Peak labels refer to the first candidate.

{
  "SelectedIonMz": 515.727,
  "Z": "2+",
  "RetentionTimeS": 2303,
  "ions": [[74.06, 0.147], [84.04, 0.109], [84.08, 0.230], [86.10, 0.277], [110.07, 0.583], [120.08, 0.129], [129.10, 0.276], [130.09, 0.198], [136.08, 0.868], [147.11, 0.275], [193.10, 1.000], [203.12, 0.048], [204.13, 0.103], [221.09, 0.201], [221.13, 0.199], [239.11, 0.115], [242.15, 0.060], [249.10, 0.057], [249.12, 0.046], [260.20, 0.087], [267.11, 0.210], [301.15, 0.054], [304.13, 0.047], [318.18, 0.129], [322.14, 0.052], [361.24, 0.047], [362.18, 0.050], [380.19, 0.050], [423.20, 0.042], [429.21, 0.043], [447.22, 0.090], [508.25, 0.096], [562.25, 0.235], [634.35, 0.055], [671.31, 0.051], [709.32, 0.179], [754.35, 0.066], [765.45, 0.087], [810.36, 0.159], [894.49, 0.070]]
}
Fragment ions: imm(T) at 74.06; imm(E-H2O) at 84.04; imm(K-NH3) at 84.08; imm(F) at 120.08; y1-H2O at 129.10; y1-NH3 at 130.09; imm(Y) at 136.08; y1 at 147.11; a2 at 193.10; y2 at 204.13; b2 at 221.09; TF-CO internal at 221.13; TF internal at 249.12; y3-NH3 at 301.15; b3-H2O at 304.13; y3 at 318.18; b3 at 322.14; y4-H2O at 429.21; y4 at 447.22; y5 at 562.25; y6 at 709.32; y7 at 810.36
Proposed peptides:
* GYTFDENGK (confidence 99%)
Modifications: none
Molecular formula: C45H63N11O17
Matched intensity: 70%
Cleavages seen: 7 of 8
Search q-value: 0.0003
Apparently also in the isolation window: HEIQYTLK, 2+, precursor 516.28. Ions: y2 at 260.20; b2 at 267.11; y3 at 361.24; b3 at 380.19; b4 at 508.25; b5 at 671.31; y6 at 765.45; y7 at 894.49

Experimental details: Sample source (organism): Segatella baroniae B14. Recorded for this sample: strain: B14; material: cells; medium: M2-B. Digestion was done with trypsin. Mass spectrometer: Q Exactive HF. Fragmentation method: HCD.